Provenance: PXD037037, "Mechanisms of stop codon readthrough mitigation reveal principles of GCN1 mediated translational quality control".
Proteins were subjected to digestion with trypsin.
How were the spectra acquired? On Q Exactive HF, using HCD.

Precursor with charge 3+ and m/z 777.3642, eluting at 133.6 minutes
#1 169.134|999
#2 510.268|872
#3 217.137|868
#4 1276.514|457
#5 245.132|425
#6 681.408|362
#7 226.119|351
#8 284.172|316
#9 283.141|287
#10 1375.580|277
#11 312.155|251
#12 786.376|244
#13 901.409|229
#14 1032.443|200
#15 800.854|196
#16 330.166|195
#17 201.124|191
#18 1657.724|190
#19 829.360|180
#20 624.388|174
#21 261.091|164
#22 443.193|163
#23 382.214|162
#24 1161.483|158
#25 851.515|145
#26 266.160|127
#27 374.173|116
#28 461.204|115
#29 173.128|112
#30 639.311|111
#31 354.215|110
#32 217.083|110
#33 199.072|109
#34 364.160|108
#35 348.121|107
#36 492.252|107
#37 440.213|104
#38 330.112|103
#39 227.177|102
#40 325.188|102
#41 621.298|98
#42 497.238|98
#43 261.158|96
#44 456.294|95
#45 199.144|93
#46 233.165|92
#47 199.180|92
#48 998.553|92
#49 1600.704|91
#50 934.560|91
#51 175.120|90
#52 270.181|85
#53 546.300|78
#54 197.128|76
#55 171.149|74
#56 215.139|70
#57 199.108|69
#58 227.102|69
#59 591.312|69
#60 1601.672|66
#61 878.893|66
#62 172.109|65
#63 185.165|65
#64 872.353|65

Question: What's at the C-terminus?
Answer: Lysine, written K.

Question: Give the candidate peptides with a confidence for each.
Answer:
  LMESLVGPQVDEMDFEPEHK (confidence 99%)

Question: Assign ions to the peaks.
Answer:
173.128,internal SL-CO
199.072,internal ES-H2O
199.108,internal EP-CO
201.124,internal SL
217.083,internal ES
217.137,a2
226.119,internal PQ
227.102,internal EP
245.132,b2
261.091,internal ME
266.160,y2-H2O
270.181,internal LVG
283.141,internal GPQ
284.172,y2
312.155,internal ESL-H2O
325.188,internal PQV
330.112,internal MES-H2O
330.166,internal ESL
348.121,internal MES
364.160,internal PEH
374.173,b3
440.213,internal PQVD
443.193,b4-H2O
461.204,b4
492.252,y4-H2O
510.268,y4
621.298,y5-H2O
639.311,y5
786.376,y6
800.854,y13^2
829.360,y14^2
878.893,y15^2
901.409,y7
1032.443,y8
1161.483,y9
1276.514,y10
1375.580,y11
1600.704,y13
1657.724,y14

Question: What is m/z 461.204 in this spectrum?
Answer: The peak at m/z 461.204 is the ion b4, which here means the first 4 residues (LMES), charge 1+.